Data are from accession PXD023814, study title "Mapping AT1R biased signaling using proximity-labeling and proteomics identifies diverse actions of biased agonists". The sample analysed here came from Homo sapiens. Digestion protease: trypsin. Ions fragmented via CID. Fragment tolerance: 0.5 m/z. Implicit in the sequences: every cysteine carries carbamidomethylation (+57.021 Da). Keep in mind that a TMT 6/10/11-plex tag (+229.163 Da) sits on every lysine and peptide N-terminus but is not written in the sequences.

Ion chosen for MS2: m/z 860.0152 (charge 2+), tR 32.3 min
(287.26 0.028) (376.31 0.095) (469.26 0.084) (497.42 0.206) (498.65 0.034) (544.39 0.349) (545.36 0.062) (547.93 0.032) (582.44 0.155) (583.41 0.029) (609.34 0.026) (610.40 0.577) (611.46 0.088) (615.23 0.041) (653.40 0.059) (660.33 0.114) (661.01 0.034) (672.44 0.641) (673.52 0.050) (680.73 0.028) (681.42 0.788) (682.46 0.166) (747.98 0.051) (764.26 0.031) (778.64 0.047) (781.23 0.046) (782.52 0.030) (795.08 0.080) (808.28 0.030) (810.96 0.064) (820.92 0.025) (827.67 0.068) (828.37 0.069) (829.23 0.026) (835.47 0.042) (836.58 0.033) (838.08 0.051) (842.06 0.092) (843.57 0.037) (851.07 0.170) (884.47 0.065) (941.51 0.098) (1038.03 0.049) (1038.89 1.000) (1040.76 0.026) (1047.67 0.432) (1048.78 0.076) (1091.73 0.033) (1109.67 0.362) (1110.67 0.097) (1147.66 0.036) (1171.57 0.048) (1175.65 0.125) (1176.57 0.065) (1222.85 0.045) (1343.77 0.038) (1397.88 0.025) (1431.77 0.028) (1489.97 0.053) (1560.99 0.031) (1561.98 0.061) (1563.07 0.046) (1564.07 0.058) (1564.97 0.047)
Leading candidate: GPLIAPGPDGAPAK (99%)
Monoisotopic mass: 1718.0133 Da
Precursor mass error: +1.5 ppm
Cleavages seen: 9 of 13
From protein: Sodium- and chloride-dependent creatine transporter 1 (SLC6A8, P48029)
Position in protein: 20-33
Organism: Homo sapiens
Measured neutral mass: 1718.016 Da
Assigned peaks:
376.31	y1 +K
544.39	y3 +PA
672.44	y5 +GA
884.47	y7 +PD
941.51	y8 +G
1109.67	y10 +AP
1222.85	y11 +I
287.26	b1 +G
497.42	b3 +PL
610.40	b4 +I
681.42	b5 +A
778.64	b6 +P
835.47	b7 +G
1047.67	b9 +PD
1175.65	b11 +GA
1343.77	b13 +PA
1091.73	y10-18
469.26	a3
582.44	a4
653.40	a5
1147.66	a11
851.07	prec-18(2+)
545.36	y3 isotope
611.46	b4 isotope
673.52	y5 isotope
682.46	b5 isotope
1048.78	b9 isotope
1110.67	y10 isotope
1176.57	b11 isotope